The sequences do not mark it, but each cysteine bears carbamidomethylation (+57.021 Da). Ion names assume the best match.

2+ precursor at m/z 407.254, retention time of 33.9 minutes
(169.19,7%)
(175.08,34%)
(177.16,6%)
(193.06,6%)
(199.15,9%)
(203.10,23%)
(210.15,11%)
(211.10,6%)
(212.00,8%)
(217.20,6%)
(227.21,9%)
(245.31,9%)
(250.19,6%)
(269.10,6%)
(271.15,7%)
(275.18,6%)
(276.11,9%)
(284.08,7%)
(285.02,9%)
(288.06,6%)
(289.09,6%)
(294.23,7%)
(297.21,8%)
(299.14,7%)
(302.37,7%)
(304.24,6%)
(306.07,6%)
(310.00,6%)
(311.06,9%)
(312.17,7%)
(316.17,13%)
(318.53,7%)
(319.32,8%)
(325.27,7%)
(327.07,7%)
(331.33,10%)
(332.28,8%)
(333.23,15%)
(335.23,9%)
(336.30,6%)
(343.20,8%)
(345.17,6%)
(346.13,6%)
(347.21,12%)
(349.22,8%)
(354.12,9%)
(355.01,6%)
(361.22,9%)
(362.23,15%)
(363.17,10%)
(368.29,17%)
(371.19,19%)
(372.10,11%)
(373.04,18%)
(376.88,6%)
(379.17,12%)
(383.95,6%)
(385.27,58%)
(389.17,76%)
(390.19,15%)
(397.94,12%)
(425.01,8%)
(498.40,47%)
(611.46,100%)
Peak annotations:
385.27 → y(3)
498.40 → y(4)
611.46 → y(5)
203.10 → b(2)
316.17 → b(3)
271.15 → y(2)-NH3
368.29 → y(3)-NH3
175.08 → y(1) or a(2)
Peptide call: AMLLPIR, probability 0.99
Modified residues: none; Molecular formula: C37H68N10O8S; Calculated monoisotopic mass: 812.4942 Da; Matched intensity: 36%; Stretches of unproven order: A1-M2, P5-R7

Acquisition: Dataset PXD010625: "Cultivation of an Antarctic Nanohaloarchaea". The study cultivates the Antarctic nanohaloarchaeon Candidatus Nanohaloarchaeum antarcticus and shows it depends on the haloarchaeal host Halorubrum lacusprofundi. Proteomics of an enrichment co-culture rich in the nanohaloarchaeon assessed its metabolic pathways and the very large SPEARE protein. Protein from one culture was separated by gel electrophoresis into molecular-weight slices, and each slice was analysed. Conditions of this sample: run type: fraction series; organism: Candidatus Nanohaloarchaeum antarcticus with Halorubrum lacusprofundi (enrichment co-culture); material: cells (whole cell protein extract); extract: SDS-PAGE gel slice, in-gel trypsin digest; fraction: gel slice 175-315 kDa. The proteins underwent trypsin digestion. Spectra from Orbitrap Fusion Lumos. Fragments were measured at unit resolution, so match them within 0.5 m/z.